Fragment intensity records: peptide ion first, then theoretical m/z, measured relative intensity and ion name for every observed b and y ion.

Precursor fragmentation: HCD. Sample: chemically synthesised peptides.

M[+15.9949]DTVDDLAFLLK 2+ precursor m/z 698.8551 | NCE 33
MZ 263.070; intensity 999; ion b_2
MZ 934.524; intensity 944; ion y_8
MZ 147.113; intensity 553; ion y_1
MZ 260.197; intensity 490; ion y_2
MZ 1033.593; intensity 435; ion y_9
MZ 364.117; intensity 335; ion b_3
MZ 1134.641; intensity 288; ion y_10
MZ 819.497; intensity 239; ion y_7
MZ 520.349; intensity 225; ion y_4
MZ 591.386; intensity 205; ion y_5
MZ 373.281; intensity 203; ion y_3
MZ 704.471; intensity 165; ion y_6

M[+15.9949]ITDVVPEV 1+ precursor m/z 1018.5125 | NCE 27
MZ 576.270; intensity 999; ion b_5
MZ 675.338; intensity 925; ion b_6
MZ 477.201; intensity 290; ion b_4
MZ 344.182; intensity 269; ion y_3
MZ 443.250; intensity 172; ion y_4
MZ 261.127; intensity 108; ion b_2
MZ 362.174; intensity 81; ion b_3
MZ 901.434; intensity 24; ion b_8
MZ 772.391; intensity 11; ion b_7

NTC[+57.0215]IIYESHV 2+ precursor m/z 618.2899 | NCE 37
MZ 255.145; intensity 999; ion y_2
MZ 342.177; intensity 760; ion y_3
MZ 634.283; intensity 696; ion y_5
MZ 747.367; intensity 581; ion y_6
MZ 216.098; intensity 377; ion b_2
MZ 376.129; intensity 322; ion b_3
MZ 471.220; intensity 300; ion y_4
MZ 602.297; intensity 214; ion b_5
MZ 860.451; intensity 183; ion y_7
MZ 489.213; intensity 164; ion b_4
MZ 1020.482; intensity 104; ion y_8

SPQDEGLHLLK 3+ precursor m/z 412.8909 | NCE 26
MZ 575.317; intensity 999; ion y_10²⁺
MZ 462.761; intensity 760; ion y_8²⁺
MZ 526.790; intensity 749; ion y_9²⁺
MZ 185.092; intensity 692; ion b_2
MZ 147.113; intensity 528; ion y_1
MZ 510.340; intensity 508; ion y_4
MZ 373.281; intensity 443; ion y_3
MZ 432.696; intensity 440; ion b_8²⁺
MZ 340.726; intensity 417; ion y_6²⁺
MZ 255.674; intensity 411; ion y_4²⁺
MZ 405.248; intensity 375; ion y_7²⁺
MZ 260.197; intensity 335; ion y_2
MZ 680.445; intensity 305; ion y_6
MZ 489.238; intensity 239; ion b_9²⁺
MZ 428.178; intensity 212; ion b_4
MZ 924.515; intensity 189; ion y_8
MZ 809.488; intensity 136; ion y_7
MZ 614.242; intensity 119; ion b_6
MZ 545.780; intensity 68; ion b_10²⁺
MZ 623.424; intensity 64; ion y_5
MZ 313.151; intensity 54; ion b_3
MZ 312.216; intensity 50; ion y_5²⁺
MZ 557.220; intensity 40; ion b_5
MZ 864.385; intensity 38; ion b_8
MZ 1052.573; intensity 30; ion y_9
MZ 977.469; intensity 8; ion b_9

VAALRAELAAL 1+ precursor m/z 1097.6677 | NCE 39
MZ 242.150; intensity 999; ion b_3
MZ 171.113; intensity 436; ion b_2
MZ 711.415; intensity 362; ion b_7
MZ 511.335; intensity 361; ion b_5
MZ 355.234; intensity 157; ion b_4
MZ 824.499; intensity 95; ion b_8
MZ 895.536; intensity 88; ion b_9
MZ 582.372; intensity 73; ion b_6
MZ 743.441; intensity 66; ion y_7
MZ 966.573; intensity 63; ion b_10
MZ 856.525; intensity 36; ion y_8
MZ 203.139; intensity 33; ion y_2
MZ 927.562; intensity 26; ion y_9
MZ 132.102; intensity 22; ion y_1

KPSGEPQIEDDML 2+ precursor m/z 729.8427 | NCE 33
MZ 724.362; intensity 999; ion b_7
MZ 499.251; intensity 984; ion b_5
MZ 1196.543; intensity 686; ion b_11
MZ 837.446; intensity 679; ion b_8
MZ 132.102; intensity 369; ion y_1
MZ 263.142; intensity 341; ion y_2
MZ 362.685; intensity 219; ion b_7²⁺
MZ 966.489; intensity 194; ion b_9
MZ 598.775; intensity 182; ion b_11²⁺
MZ 226.155; intensity 171; ion b_2
MZ 483.748; intensity 145; ion b_9²⁺
MZ 419.227; intensity 117; ion b_8²⁺
MZ 1081.516; intensity 90; ion b_10
MZ 541.262; intensity 87; ion b_10²⁺
MZ 1327.583; intensity 84; ion b_12
MZ 370.208; intensity 41; ion b_4
MZ 313.187; intensity 39; ion b_3

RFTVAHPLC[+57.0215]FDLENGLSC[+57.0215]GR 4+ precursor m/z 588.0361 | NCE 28
MZ 672.830; intensity 999; ion b_11²⁺
MZ 479.203; intensity 936; ion y_4
MZ 729.372; intensity 465; ion b_12²⁺
MZ 793.893; intensity 366; ion b_13²⁺
MZ 712.389; intensity 272; ion b_6
MZ 879.425; intensity 248; ion b_15²⁺
MZ 763.352; intensity 244; ion y_7
MZ 649.309; intensity 235; ion y_6
MZ 541.782; intensity 210; ion b_9²⁺
MZ 586.619; intensity 159; ion b_15³⁺
MZ 592.287; intensity 143; ion y_5
MZ 392.171; intensity 142; ion y_3
MZ 615.316; intensity 104; ion b_10²⁺
MZ 240.105; intensity 52; ion y_4²⁺
MZ 461.767; intensity 51; ion b_8²⁺
MZ 232.140; intensity 47; ion y_2
MZ 892.394; intensity 45; ion y_8
MZ 575.330; intensity 44; ion b_5
MZ 850.914; intensity 43; ion b_14²⁺
MZ 922.526; intensity 34; ion b_8
MZ 356.698; intensity 29; ion b_6²⁺
MZ 382.179; intensity 28; ion y_7²⁺
MZ 175.119; intensity 25; ion y_1
MZ 296.647; intensity 23; ion y_5²⁺
MZ 405.224; intensity 12; ion b_3
MZ 504.293; intensity 9; ion b_4
MZ 325.158; intensity 9; ion y_6²⁺
MZ 448.889; intensity 8; ion b_11³⁺
MZ 196.589; intensity 5; ion y_3²⁺

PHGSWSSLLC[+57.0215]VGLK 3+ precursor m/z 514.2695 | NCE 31
MZ 689.401; intensity 999; ion y_6
MZ 576.317; intensity 701; ion y_5
MZ 739.316; intensity 283; ion b_7
MZ 802.486; intensity 272; ion y_7
MZ 416.287; intensity 200; ion y_4
MZ 852.400; intensity 193; ion b_8
MZ 889.518; intensity 171; ion y_8
MZ 147.113; intensity 164; ion y_1
MZ 317.218; intensity 164; ion y_3
MZ 345.204; intensity 103; ion y_6²⁺
MZ 565.252; intensity 100; ion b_5
MZ 235.119; intensity 89; ion b_2
MZ 652.284; intensity 84; ion b_6
MZ 260.197; intensity 60; ion y_2
MZ 379.172; intensity 55; ion b_4
MZ 401.746; intensity 47; ion y_7²⁺
MZ 292.140; intensity 29; ion b_3
MZ 283.130; intensity 28; ion b_5²⁺
MZ 965.484; intensity 22; ion b_9

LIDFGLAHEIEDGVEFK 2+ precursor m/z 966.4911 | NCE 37
MZ 294.181; intensity 999; ion y_2
MZ 147.113; intensity 639; ion y_1
MZ 342.202; intensity 565; ion b_3
MZ 227.175; intensity 511; ion b_2
MZ 579.314; intensity 444; ion y_5
MZ 936.467; intensity 297; ion y_8
MZ 996.515; intensity 293; ion b_9
MZ 823.383; intensity 282; ion y_7
MZ 1202.569; intensity 280; ion y_10
MZ 694.341; intensity 262; ion y_6
MZ 423.224; intensity 224; ion y_3
MZ 1065.510; intensity 215; ion y_9
MZ 546.292; intensity 171; ion b_5
MZ 867.472; intensity 160; ion b_8
MZ 1273.606; intensity 158; ion y_11
MZ 1410.690; intensity 153; ion b_13
MZ 601.788; intensity 122; ion y_10²⁺
MZ 1353.668; intensity 120; ion b_12
MZ 1238.642; intensity 94; ion b_11
MZ 1109.599; intensity 80; ion b_10
MZ 1509.758; intensity 74; ion b_14